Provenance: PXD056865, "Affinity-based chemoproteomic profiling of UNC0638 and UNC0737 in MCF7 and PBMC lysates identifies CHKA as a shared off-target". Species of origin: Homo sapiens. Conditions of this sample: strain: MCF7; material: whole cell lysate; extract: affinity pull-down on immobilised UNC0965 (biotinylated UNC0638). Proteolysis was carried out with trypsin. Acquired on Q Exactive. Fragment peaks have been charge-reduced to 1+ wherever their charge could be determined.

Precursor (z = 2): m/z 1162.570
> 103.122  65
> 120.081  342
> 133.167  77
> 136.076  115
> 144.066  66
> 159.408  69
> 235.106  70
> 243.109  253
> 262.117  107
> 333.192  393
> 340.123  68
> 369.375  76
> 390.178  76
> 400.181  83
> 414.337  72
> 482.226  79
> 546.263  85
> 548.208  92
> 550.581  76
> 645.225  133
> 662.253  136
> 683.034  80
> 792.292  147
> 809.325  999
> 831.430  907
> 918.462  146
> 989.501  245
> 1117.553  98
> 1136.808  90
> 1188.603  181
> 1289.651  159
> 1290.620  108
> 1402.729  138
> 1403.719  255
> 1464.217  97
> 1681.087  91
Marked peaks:
* 333.192 = y2 +WK
* 831.430 = y7
* 918.462 = y8 +S
* 989.501 = y9 +A
* 1117.553 = y10 +Q
* 1188.603 = y11 +A
* 1289.651 = y12 +T
* 1402.729 = y13 +L
* 548.208 = b4
* 662.253 = b5 +N
* 809.325 = b6 +F
* 645.225 = b5-NH3
* 792.292 = b6-NH3
* 243.109 = internal-NQ
* 262.117 = internal-FN
* 390.178 = internal-FNQ
* 400.181 = internal-PSNT
* 120.081 = imm F
Best candidate: (carb)-DFNQNFILTAQASPSNTVWK
Probability: 0.65
Could also be: something unlisted 0.35